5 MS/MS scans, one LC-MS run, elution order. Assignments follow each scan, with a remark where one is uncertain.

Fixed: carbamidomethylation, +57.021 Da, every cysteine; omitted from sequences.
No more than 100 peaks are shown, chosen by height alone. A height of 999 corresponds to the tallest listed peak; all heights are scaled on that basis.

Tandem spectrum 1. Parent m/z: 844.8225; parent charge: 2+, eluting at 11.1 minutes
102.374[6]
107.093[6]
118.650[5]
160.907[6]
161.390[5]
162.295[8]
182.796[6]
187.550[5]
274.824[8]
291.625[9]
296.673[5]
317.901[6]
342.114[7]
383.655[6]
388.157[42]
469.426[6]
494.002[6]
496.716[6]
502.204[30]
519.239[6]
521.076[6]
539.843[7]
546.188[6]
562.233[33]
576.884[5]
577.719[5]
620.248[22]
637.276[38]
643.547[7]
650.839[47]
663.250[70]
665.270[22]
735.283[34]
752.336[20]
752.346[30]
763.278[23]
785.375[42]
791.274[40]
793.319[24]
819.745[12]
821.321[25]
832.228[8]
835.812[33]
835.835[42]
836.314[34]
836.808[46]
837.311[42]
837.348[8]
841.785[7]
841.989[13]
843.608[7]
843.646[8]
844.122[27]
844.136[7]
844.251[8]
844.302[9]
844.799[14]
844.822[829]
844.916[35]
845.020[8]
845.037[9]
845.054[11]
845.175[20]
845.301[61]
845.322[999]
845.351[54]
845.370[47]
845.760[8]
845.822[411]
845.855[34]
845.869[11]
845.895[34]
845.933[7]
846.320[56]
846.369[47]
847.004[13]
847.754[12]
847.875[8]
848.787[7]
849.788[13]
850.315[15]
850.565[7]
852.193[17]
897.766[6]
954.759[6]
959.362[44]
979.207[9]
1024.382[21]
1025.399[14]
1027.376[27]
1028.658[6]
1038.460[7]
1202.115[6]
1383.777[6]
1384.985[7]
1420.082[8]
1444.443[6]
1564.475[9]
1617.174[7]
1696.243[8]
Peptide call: YGGSHYSSSGY[Phospho]SNSR (confidence 0.75) or YGGSHYSSSGYSNS[Phospho]R (confidence 0.05) or something unlisted (confidence 0.20)
Annotated peaks for the first candidate: 502.204: b5; 637.276: a6; 665.270: b6; 763.278: y6; 821.321: b8-H2O; 835.812: precursor-H2O(2+); 836.314: precursor-H2O(2+)+i; 836.808: precursor-H2O(2+)+2i; 837.311: precursor-H2O(2+)+3i; 844.822: precursor(2+); 850.315: y7; 1024.382: y9

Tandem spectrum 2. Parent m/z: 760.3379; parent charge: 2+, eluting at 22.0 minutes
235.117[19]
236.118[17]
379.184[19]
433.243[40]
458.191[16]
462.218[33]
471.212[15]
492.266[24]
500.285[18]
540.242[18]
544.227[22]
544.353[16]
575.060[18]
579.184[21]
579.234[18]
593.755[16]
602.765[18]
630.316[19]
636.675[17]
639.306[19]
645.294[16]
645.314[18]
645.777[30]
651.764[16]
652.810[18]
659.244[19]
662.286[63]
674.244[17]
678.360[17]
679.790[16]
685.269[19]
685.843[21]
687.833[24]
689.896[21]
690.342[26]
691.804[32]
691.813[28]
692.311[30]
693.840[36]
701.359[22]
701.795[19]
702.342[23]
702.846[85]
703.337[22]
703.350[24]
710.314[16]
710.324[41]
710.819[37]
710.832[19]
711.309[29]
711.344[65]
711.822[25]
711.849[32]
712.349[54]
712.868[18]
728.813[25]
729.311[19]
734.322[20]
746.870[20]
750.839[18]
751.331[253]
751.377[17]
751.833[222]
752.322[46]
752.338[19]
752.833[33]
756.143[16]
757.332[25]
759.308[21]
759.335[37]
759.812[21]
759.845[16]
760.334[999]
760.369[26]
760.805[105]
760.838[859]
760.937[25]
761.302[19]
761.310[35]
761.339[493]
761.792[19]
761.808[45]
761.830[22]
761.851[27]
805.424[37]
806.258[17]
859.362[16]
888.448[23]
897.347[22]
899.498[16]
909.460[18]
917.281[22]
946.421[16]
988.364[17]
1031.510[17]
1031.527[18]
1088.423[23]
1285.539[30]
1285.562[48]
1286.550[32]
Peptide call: HPSS[Phospho]PECLVSAQK (confidence 0.70) or HPS[Phospho]SPECLVSAQK (confidence 0.30)
Annotated peaks for the first candidate: 235.117: b2; 433.243: y4; 544.227: b9(2+); 691.804: y12(2+); 692.311: y12(2+)+i; 711.344: precursor-H3PO4(2+); 711.849: precursor-H3PO4(2+)+i; 712.349: precursor-H3PO4(2+)+2i; 751.331: precursor-H2O(2+); 751.833: precursor-H2O(2+)+i; 752.338: precursor-H2O(2+)+2i; 752.833: precursor-H2O(2+)+3i; 760.334: precursor(2+); 760.838: precursor(2+)+i; 805.424: y7; 988.364: b8; 1031.527: y9; 1285.539: y11; 1286.550: y11+i

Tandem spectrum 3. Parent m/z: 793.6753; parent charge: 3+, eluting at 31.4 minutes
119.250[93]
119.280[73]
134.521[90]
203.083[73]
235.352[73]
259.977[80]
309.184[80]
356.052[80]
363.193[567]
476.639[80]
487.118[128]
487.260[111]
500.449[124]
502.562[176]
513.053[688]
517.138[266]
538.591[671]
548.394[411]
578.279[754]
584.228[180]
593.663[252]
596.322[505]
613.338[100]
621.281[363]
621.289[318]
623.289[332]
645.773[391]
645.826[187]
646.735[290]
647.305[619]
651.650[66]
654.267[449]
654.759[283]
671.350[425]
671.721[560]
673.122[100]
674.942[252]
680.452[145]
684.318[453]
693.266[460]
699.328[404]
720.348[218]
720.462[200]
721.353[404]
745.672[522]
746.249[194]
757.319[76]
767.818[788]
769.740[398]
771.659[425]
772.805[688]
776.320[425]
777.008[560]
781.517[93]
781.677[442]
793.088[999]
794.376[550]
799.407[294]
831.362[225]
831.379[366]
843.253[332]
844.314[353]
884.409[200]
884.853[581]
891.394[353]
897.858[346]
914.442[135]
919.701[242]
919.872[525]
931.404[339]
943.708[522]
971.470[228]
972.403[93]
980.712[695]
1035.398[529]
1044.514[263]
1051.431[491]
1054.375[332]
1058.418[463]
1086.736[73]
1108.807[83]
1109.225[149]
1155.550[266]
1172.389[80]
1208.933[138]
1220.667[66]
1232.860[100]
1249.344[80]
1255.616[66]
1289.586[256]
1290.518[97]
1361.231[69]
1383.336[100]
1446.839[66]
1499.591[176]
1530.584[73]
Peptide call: QITAQAWDGTTDY[Phospho]QVEETSR (confidence 0.90)
Backbone bonds with an ion: 8 of 19
Annotated peaks: 363.193: y3; 613.338: b6; 621.281: y5; 654.267: y10(2+); 720.348: y6; 799.407: b7; 831.379: y7-NH3; 914.442: b8; 971.470: b9; 1155.550: b11-H2O

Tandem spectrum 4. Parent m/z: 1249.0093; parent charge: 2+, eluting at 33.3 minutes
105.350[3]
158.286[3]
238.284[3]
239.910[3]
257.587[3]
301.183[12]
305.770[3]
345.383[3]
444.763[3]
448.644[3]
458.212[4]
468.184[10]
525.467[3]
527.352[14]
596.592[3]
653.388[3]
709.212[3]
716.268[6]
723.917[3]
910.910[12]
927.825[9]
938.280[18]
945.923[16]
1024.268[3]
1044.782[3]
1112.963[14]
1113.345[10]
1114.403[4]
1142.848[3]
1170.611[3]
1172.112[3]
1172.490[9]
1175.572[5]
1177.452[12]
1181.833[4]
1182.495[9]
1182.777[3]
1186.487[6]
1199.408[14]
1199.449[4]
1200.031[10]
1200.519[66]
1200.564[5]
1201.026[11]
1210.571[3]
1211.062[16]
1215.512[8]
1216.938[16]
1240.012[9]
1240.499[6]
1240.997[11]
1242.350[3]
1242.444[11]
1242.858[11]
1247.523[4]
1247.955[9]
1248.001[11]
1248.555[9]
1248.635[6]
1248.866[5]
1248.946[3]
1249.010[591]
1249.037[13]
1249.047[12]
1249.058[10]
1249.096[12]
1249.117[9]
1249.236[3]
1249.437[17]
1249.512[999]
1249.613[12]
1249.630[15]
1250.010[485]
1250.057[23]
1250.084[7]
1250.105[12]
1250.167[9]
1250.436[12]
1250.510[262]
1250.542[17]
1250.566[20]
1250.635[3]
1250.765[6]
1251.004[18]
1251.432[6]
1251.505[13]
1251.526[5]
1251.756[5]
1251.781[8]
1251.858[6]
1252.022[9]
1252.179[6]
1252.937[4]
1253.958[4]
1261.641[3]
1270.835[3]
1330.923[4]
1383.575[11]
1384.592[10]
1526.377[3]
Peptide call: GPSSEGPEEEDGEGFSFKYS[Phospho]PGK (confidence 0.60) or something unlisted (confidence 0.40)
Annotated peaks: 301.183: y3; 468.184: y4; 1114.403: b11; 1200.031: precursor-H3PO4(2+); 1240.012: precursor-H2O(2+); 1249.010: precursor(2+); 1383.575: y12

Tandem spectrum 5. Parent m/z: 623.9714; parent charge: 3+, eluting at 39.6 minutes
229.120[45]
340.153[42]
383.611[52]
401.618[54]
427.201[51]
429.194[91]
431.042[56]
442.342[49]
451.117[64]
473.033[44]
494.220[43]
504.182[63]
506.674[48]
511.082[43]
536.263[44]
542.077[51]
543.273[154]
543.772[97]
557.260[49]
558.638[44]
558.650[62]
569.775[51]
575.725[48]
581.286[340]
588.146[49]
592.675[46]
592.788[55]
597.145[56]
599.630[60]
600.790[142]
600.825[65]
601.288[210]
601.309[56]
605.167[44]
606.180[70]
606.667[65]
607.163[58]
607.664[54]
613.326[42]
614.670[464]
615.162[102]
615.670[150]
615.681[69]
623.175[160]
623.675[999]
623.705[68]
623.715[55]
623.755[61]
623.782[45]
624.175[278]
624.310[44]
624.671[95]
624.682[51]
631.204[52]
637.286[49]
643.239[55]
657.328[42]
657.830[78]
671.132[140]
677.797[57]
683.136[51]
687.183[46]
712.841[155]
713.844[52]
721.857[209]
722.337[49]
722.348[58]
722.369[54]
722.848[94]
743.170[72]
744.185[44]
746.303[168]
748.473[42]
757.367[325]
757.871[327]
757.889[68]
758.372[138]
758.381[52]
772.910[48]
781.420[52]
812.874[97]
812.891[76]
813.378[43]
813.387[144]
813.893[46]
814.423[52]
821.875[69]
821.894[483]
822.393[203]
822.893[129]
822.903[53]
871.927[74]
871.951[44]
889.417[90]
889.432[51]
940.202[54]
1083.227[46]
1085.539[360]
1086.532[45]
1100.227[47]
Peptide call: GAVEAELDPVEY[Phospho]TLRK (confidence 0.99)
Backbone bonds with an ion: 8 of 15
Annotated peaks: 543.273: y8(2+); 543.772: y8(2+)+i; 557.260: b6; 581.286: y14(3+); 600.790: y9(2+); 601.288: y9(2+)+i; 657.328: y10(2+); 712.841: y11-H2O(2+); 721.857: y11(2+); 757.367: y12(2+); 757.871: y12(2+)+i; 758.372: y12(2+)+2i; 812.891: y13-H2O(2+); 813.387: y13-NH3(2+); 813.893: y13-NH3(2+)+i; 821.894: y13(2+); 822.393: y13(2+)+i; 822.893: y13(2+)+2i; 889.417: y6; 1085.539: y8

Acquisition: Taxonomy: Homo sapiens. Sample conditions: strain: HEK293T; material: cell lysate; extract: TiO2 phosphopeptide enrichment. Proteins were digested with trypsin.